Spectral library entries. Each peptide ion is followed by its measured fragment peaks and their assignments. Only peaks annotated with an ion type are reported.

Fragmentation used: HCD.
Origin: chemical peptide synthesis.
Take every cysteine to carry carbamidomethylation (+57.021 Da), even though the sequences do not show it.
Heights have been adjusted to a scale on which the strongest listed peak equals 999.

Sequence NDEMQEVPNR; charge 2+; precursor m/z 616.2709
* 102.055 = 96 (immonium E)
* 104.052 = 64 (immonium M)
* 175.119 = 241 (y1)
* 202.082 = 148 (a2)
* 212.066 = 46 (b2-H2O)
* 212.103 = 74 (int PN)
* 213.050 = 130 (b2-NH3)
* 217.081 = 43 (int DE-CO)
* 230.076 = 538 (b2)
* 245.076 = 112 (int DE)
* 258.108 = 105 (int QE)
* 260.105 = 109 (int MQ)
* 272.136 = 78 (y2-NH3)
* 341.107 = 82 (b3-H2O)
* 342.092 = 132 (b3-NH3)
* 359.119 = 511 (b3)
* 362.690 = 47 (y6-H2O 2+)
* 368.203 = 52 (y3-H2O)
* 369.187 = 385 (y3-NH3)
* 371.139 = 46 (int EMQ-H2O)
* 386.214 = 999 (y3)
* 389.148 = 73 (int EMQ)
* 468.258 = 66 (y4-NH3)
* 485.282 = 519 (y4)
* 596.318 = 80 (y5-H2O)
* 614.324 = 467 (y5)
* 724.369 = 88 (y6-H2O)
* 725.359 = 194 (y6-NH3)
* 742.383 = 495 (y6)
* 873.421 = 460 (y7)
* 984.452 = 68 (y8-H2O)
* 1002.467 = 222 (y8)
Assignment confidence: near certain, 99%